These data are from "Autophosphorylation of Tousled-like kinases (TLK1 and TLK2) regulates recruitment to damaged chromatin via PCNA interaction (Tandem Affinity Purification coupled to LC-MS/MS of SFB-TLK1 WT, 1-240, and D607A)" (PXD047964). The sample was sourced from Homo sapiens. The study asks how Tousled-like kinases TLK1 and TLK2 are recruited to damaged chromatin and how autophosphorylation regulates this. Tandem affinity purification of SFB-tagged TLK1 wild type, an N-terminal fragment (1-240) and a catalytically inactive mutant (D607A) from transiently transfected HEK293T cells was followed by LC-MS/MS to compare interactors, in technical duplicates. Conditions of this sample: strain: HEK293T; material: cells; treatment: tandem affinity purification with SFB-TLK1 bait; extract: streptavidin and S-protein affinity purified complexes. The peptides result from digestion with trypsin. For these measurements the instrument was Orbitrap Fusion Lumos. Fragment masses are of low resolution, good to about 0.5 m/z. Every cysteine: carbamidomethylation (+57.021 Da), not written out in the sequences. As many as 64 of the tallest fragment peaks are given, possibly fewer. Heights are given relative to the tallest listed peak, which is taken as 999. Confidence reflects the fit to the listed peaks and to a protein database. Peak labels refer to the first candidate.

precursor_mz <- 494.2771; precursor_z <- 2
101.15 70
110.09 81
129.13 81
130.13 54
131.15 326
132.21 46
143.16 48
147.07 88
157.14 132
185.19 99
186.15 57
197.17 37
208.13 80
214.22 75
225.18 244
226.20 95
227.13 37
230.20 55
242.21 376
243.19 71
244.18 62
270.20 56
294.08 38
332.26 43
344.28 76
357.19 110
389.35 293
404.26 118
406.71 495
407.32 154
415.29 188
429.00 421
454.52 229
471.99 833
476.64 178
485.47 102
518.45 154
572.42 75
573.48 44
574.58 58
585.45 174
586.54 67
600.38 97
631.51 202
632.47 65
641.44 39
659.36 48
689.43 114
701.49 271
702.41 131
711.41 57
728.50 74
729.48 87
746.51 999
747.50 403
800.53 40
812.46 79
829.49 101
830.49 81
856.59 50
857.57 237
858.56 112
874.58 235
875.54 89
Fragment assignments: 129.13: y1-H2O; 147.07: y1; 214.22: a2; 225.18: b2-NH3; 242.21: b2; 357.19: b3; 429.00: y7-H2O²⁺; 485.47: precursor-H2O²⁺; 572.42: a5; 600.38: b5; 631.51: y5; 632.47: y5 iso1; 711.41: b6-NH3; 729.48: y6-NH3; 746.51: y6; 747.50: y6 iso1; 856.59: y7-H2O; 857.57: y7-NH3; 858.56: y7-NH3 iso1; 874.58: y7; 875.54: y7 iso1
First choice: IKDDQQLK
ID confidence: near certain, 99%
Theoretical neutral mass: 986.5397 Da; Cleavages seen: 5 of 7; Protein: Synaptotagmin-like protein 2 (SYTL2, Q9HCH5); Position in protein: 40-47